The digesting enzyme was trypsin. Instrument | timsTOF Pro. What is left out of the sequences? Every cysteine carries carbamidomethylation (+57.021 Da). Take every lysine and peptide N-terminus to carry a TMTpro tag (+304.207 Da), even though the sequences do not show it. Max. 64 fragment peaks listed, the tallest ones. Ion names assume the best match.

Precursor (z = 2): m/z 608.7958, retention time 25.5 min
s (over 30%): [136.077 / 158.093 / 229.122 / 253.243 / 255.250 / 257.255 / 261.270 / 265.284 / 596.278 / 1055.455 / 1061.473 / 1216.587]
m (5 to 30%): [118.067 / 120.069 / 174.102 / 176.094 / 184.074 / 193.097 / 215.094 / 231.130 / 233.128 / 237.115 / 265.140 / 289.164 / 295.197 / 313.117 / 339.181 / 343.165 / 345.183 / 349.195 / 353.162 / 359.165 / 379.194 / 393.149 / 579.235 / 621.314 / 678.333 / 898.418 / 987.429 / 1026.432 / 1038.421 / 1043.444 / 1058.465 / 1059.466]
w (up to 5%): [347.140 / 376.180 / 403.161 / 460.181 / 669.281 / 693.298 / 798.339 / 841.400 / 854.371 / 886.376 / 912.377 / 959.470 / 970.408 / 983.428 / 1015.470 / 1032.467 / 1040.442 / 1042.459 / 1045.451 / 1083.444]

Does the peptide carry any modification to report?
No modifications to list.

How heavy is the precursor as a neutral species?
1215.577 Da, i.e. (m/z − 1.00728) × 2.

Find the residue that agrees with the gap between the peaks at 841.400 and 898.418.
The observed gap, 57.018, agrees with the residue mass of glycine (G), 57.021.

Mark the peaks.
596.278,y(6)
798.339,y(8) +SD
621.314,b(4)
678.333,b(5) +G
841.400,b(6) +Y
898.418,b(7) +G
1042.459,b(9) +SG
158.093,y(1)-NH3
359.165,y(4)-NH3
693.298,y(7)-H2O
1216.587,prec
136.077,imm(Y)

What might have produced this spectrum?
GGSDGYGSGR
How sure: 99%

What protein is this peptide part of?
Heterogeneous nuclear ribonucleoproteins A2/B1 (Hnrnpa2b1, A0A8C2MXI6), residues 229 to 238; number of other genes with the same peptide: 1.